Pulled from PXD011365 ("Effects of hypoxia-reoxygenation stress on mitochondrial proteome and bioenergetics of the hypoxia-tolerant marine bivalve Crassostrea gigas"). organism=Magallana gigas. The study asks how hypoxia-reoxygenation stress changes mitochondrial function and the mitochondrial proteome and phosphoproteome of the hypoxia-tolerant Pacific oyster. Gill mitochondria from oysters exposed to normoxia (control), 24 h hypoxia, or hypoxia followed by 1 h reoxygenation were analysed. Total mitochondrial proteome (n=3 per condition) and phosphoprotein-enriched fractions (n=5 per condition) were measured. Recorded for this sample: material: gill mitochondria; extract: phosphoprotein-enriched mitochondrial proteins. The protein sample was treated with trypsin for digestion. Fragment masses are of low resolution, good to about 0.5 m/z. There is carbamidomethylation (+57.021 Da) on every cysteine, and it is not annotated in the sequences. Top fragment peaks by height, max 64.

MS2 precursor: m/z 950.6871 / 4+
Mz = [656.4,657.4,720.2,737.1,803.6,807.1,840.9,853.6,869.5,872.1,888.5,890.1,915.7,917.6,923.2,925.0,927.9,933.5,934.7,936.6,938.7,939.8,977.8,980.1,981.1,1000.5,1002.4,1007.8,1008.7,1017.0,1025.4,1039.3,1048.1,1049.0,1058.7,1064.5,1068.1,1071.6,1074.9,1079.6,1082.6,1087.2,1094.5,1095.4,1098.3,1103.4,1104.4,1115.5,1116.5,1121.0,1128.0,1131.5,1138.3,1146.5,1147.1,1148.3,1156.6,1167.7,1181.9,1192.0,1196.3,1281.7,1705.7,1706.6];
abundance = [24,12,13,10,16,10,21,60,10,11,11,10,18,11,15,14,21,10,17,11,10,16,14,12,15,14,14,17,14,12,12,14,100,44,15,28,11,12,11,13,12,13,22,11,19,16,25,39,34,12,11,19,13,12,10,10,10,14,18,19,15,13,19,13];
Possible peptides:
- VLGFCDYFLPSDQYPPGYPYDSDDANFPLTGLR: 0.90
Formula: C176H243N39O54S; Error: +0.1 ppm; Backbone bonds with an ion: 7 of 32; Protein: Sodium/potassium-transporting ATPase subunit alpha (CGI_10005591, K1R0L4); Protein's organism: Magallana gigas
Marked peaks:
| m/z | ion |
|---|---|
| 656.4 | y6+ |
| 803.6 | y7+ |
| 1103.4 | y10+ |
| 840.9 | y15++ |
| 1048.1 | y19++ |
| 1002.4 | b8+ |
| 1115.5 | b9+ |
| 1705.7 | b14+ |
| 853.6 | b14++ |
| 657.4 | y6+ iso1 |
| 1116.5 | b9+ iso1 |
| 1706.6 | b14+ iso1 |